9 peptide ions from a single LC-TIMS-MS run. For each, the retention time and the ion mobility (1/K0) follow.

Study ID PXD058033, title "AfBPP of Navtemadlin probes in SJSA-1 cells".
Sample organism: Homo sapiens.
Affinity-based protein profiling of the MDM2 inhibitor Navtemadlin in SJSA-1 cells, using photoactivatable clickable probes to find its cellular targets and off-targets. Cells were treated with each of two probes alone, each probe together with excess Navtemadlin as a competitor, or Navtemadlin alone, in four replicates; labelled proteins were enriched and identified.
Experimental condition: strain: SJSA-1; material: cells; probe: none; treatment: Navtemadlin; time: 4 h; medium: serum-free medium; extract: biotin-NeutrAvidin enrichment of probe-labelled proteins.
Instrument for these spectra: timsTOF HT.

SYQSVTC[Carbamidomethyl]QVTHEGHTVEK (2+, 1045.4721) RT 6.7 min; 1/K0 = 1.264
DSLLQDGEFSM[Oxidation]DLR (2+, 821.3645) RT 14.7 min; 1/K0 = 1.087
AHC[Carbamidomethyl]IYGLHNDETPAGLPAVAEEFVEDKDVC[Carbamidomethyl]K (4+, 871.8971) RT 16.3 min; 1/K0 = 1.149
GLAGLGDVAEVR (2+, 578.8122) RT 12.1 min; 1/K0 = 0.954
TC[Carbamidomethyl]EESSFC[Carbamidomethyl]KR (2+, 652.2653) RT 3.4 min; 1/K0 = 0.947
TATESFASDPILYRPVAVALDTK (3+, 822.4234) RT 17.8 min; 1/K0 = 0.979
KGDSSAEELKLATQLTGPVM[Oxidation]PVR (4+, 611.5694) RT 13.5 min; 1/K0 = 0.921
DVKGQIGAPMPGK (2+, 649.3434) RT 6.9 min; 1/K0 = 0.972
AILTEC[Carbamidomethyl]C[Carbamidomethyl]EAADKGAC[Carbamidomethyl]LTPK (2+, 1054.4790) RT 9.1 min; 1/K0 = 1.256